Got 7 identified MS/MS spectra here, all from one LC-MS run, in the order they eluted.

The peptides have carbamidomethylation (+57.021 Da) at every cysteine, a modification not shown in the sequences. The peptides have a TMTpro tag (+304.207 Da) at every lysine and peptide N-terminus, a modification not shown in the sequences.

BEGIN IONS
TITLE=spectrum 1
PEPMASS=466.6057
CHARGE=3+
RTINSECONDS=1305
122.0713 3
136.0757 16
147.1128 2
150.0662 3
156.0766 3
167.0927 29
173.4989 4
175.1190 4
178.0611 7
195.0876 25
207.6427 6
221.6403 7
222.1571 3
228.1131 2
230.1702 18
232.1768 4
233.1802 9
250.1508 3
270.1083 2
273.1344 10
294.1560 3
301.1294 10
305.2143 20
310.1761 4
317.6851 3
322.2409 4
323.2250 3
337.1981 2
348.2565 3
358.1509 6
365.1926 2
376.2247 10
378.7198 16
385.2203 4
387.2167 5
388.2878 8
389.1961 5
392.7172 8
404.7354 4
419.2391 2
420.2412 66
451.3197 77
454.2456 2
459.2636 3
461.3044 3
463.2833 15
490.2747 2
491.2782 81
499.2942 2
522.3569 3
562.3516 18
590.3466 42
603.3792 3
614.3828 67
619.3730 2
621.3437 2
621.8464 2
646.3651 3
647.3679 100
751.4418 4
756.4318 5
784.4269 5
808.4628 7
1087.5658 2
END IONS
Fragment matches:
y1 451.3197
y2 614.3828
y3 751.4418
y3++ 376.2247
y4 808.4628
y4++ 404.7354
b1 420.2412
b2 491.2782
b3 590.3466
b4 647.3679
b5 784.4269
b5++ 392.7172
a2 463.2833
a3 562.3516
a4 619.3730
a5 756.4318
internal GH-CO 167.0927
internal GH 195.0876
internal HY-CO 273.1344
internal VGH 294.1560
internal HY 301.1294
internal GHY 358.1509
internal AVGH 365.1926
Y immonium 136.0757
intact tag 305.2143
Peptide: DAVGHYK, 0.99
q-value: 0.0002 | Neutral mass: 1396.795 Da

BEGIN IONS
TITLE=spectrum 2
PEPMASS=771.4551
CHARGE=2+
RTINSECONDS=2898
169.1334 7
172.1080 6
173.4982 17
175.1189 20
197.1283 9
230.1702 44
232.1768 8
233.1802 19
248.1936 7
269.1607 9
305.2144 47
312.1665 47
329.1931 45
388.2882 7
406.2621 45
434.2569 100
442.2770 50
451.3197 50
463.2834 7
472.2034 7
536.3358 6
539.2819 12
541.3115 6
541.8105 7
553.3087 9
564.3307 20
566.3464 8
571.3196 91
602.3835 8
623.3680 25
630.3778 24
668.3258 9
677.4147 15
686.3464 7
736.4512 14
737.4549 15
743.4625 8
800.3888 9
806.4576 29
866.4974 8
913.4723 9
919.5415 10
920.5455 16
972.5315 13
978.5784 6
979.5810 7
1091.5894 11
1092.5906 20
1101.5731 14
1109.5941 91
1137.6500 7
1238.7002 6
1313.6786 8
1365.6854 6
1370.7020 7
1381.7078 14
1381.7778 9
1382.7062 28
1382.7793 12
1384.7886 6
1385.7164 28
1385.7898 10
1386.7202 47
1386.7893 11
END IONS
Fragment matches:
y1 451.3197
y2 566.3464
y3 623.3680
y4 736.4512
y6 978.5784
b1 406.2621
b2 463.2834
b3 564.3307
b4 677.4147
b5 806.4576
b6 919.5415
b8 1091.5894
a3 536.3358
intact tag 305.2144
y6 M+1 979.5810
Peptide: TGTLELGDK, 0.99
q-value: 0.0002 | Protein: Glutamate receptor-interacting protein 1 (Grip1, P97879) | Neutral mass: 1540.896 Da
Probably co-isolated: EPVLNDELPGR/2 at m/z 771.92, with y1 175.1189, y3 329.1931, y4 442.2770, y5 571.3196, b3 630.3778, y6 686.3464, b4 743.4625, y7 800.3888, y8 913.4723, b6 972.5315, b7 1101.5731, y10 1109.5941

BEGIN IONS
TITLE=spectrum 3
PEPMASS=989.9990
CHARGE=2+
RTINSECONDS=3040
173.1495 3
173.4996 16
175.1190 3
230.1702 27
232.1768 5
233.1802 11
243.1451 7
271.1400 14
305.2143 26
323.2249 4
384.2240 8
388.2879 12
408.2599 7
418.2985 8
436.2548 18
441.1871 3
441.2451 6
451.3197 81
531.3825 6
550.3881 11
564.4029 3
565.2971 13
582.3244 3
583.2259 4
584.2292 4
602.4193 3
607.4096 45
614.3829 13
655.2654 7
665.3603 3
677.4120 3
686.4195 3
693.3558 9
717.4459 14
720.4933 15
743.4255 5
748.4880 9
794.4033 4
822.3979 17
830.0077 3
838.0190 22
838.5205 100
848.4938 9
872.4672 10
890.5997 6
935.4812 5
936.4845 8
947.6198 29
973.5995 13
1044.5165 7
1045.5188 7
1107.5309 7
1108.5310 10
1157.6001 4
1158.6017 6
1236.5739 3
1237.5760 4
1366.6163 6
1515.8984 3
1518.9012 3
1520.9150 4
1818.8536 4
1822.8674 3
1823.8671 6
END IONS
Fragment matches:
y1 451.3197
y2 614.3829
y3 743.4255
y4 872.4672
y6 1044.5165
y7 1157.6001
b1 436.2548
b2 565.2971
b3 693.3558
b4 822.3979
b5 935.4812
b7 1107.5309
b8 1236.5739
a1 408.2599
a3 665.3603
a4 794.4033
intact tag 305.2143
y6 M+1 1045.5188
b8 M+1 1237.5760
Peptide: MEQELGDEEYK, 0.99
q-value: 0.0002 | Protein: SMCR8-C9orf72 complex subunit (Smcr8, D3ZJR6) | Neutral mass: 1977.983 Da

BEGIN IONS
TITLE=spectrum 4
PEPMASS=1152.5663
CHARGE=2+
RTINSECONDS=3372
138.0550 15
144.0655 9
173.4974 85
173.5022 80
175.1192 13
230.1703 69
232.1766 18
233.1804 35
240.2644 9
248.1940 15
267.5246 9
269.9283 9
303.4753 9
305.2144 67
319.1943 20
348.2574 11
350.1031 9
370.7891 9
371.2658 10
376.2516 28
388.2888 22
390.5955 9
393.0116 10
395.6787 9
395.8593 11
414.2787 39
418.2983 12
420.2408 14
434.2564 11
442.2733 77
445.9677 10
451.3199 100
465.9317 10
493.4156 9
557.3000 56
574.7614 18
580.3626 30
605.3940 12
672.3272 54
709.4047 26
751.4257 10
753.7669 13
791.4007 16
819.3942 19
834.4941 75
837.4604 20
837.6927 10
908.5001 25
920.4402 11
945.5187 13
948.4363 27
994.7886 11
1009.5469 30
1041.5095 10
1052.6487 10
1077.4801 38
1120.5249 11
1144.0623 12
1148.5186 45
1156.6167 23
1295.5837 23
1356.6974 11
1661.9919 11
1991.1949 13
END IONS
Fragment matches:
y1 451.3199
y2 580.3626
y3 709.4047
y4 837.4604
y5 908.5001
y6 1009.5469
y7 1156.6167
y9 1356.6974
b1 442.2733
b2 557.3000
b3 672.3272
b4 819.3942
b5 948.4363
b6 1077.4801
b7 1148.5186
b7++ 574.7614
b8 1295.5837
a1 414.2787
a4 791.4007
a5 920.4402
a7 1120.5249
prec-NH3++ 1144.0623
intact tag 305.2144
Peptide: HDDFEEAFTAQEEK, 0.99
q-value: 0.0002 | Protein: Spectrin alpha chain, erythrocytic 1 (Spta1, D4A678) | Neutral mass: 2303.118 Da

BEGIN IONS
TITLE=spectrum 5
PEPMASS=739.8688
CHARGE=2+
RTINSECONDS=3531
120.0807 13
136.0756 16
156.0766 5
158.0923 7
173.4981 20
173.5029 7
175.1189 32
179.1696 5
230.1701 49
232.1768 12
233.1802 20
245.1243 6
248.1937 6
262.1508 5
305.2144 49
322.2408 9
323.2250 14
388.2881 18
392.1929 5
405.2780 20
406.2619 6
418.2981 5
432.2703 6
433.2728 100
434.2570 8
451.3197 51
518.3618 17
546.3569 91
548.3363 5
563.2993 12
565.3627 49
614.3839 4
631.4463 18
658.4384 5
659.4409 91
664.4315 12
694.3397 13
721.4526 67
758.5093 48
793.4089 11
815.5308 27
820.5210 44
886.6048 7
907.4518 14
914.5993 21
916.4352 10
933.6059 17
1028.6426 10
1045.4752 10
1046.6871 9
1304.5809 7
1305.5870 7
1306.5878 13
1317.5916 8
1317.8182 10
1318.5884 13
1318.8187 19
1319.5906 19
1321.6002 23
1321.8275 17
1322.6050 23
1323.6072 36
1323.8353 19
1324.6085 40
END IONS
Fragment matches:
y1 175.1189
y2 262.1508
y7 916.4352
y8 1045.4752
b1 434.2570
b2 563.2993
b3 694.3397
b4 793.4089
b5 907.4518
y1-NH3 158.0923
y2-NH3 245.1243
y3-NH3 392.1929
a1 406.2619
F immonium 120.0807
Y immonium 136.0756
intact tag 305.2144
Peptide: EEMVNYFSR, 0.90
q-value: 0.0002 | Protein: N-alpha-acetyltransferase 35, NatC auxiliary subunit (Naa35, Q6DKG0) | Neutral mass: 1477.723 Da
Probably co-isolated: QLIVGVNK/2 at m/z 739.98, with y1 451.3197, b2 546.3569, y2 565.3627, b3 659.4409, y3 664.4315, y4 721.4526, b4 758.5093, b5 815.5308, y5 820.5210, b6 914.5993, y6 933.6059, b7 1028.6426, y7 1046.6871

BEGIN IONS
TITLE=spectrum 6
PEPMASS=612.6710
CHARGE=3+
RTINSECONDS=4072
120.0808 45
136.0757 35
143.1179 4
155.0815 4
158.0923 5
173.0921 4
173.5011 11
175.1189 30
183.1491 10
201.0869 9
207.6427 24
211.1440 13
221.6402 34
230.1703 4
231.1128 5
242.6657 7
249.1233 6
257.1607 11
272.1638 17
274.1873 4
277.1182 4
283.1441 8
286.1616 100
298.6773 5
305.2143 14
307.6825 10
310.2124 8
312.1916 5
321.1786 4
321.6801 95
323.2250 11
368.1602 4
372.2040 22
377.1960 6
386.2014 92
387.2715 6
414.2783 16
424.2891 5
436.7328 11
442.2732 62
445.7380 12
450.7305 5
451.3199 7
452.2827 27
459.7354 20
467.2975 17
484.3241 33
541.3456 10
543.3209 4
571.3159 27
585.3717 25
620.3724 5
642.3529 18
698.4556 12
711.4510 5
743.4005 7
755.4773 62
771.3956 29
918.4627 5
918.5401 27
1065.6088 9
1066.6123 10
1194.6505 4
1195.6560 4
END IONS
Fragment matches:
y1 175.1189
y2 274.1873
y3 387.2715
y4 484.3241
y4++ 242.6657
y5 585.3717
y6 698.4556
y7 755.4773
y8 918.5401
y9 1065.6088
y10 1194.6505
b1 442.2732
b1++ 221.6402
b2 571.3159
b2++ 286.1616
b3 642.3529
b3++ 321.6801
b4 771.3956
b4++ 386.2014
b5 918.4627
b5++ 459.7354
y1-NH3 158.0923
y2-NH3 257.1607
y4-NH3 467.2975
b4-H2O++ 377.1960
b5-H2O++ 450.7305
a1 414.2783
a2 543.3209
a4 743.4005
internal EA-CO 173.0921
internal PL-CO 183.1491
internal EA 201.0869
internal PL 211.1440
internal EF-CO 249.1233
internal EF 277.1182
internal PLV 310.2124
internal ITP 312.1916
internal FYG 368.1602
F immonium 120.0808
Y immonium 136.0757
intact tag 305.2143
y9 M+1 1066.6123
y10 M+1 1195.6560
Peptide: HEAEFYGITPLVR, 0.99
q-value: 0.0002 | Protein: Potassium channel tetramerization domain containing 3 (Kctd3, D3ZNX0) | Neutral mass: 1834.991 Da

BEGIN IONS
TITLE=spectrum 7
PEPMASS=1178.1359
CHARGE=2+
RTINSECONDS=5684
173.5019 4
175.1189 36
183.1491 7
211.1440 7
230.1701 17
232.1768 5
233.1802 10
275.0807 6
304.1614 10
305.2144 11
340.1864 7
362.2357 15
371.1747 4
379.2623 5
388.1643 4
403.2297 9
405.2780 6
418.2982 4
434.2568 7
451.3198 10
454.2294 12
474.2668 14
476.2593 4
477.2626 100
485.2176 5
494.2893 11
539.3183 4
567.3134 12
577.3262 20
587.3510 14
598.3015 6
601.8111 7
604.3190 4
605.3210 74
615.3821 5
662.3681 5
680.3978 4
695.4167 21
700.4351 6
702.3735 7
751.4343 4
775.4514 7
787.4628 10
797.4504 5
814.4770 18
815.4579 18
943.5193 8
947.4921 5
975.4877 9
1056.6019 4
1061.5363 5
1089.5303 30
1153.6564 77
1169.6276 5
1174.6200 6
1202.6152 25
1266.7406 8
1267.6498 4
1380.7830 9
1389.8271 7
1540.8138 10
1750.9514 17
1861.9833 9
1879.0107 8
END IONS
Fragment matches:
y1 175.1189
y2 304.1614
y3 403.2297
y4 474.2668
y5 587.3510
y6 700.4351
y7 814.4770
y8 943.5193
y9 1056.6019
y10 1153.6564
y10++ 577.3262
y11 1266.7406
y12 1380.7830
y13 1540.8138
y15 1750.9514
y16 1879.0107
b1 362.2357
b2 477.2626
b3 605.3210
b4 702.3735
b5 815.4579
b6 975.4877
b7 1089.5303
b8 1202.6152
y16-NH3 1861.9833
b5-H2O 797.4504
a5 787.4628
a6 947.4921
a7 1061.5363
a8 1174.6200
prec-NH3++ 1169.6276
internal PL-CO 183.1491
internal PL 211.1440
internal CN 275.0807
internal PIE 340.1864
internal PLC 371.1747
internal LCN 388.1643
internal DQPL 454.2294
internal PLCN 485.2176
internal PIENI 567.3134
internal PLCNI 598.3015
internal PIENIL 680.3978
intact tag 305.2144
Peptide: GDQPLCNIPIENILAVER, 0.99
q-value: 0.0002 | Protein: Ras GTPase-activating protein 3 (Rasa3, Q9QYJ2) | Neutral mass: 2354.257 Da

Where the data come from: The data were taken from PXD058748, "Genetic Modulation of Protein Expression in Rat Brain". Sample origin: Rattus norvegicus. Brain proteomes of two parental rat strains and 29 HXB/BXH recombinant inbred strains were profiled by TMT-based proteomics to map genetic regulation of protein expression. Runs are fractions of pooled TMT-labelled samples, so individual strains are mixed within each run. Sample conditions: material: whole brain. The enzyme used for digestion was trypsin. The measurements used Orbitrap Fusion as the mass spectrometer and HCD for fragmentation.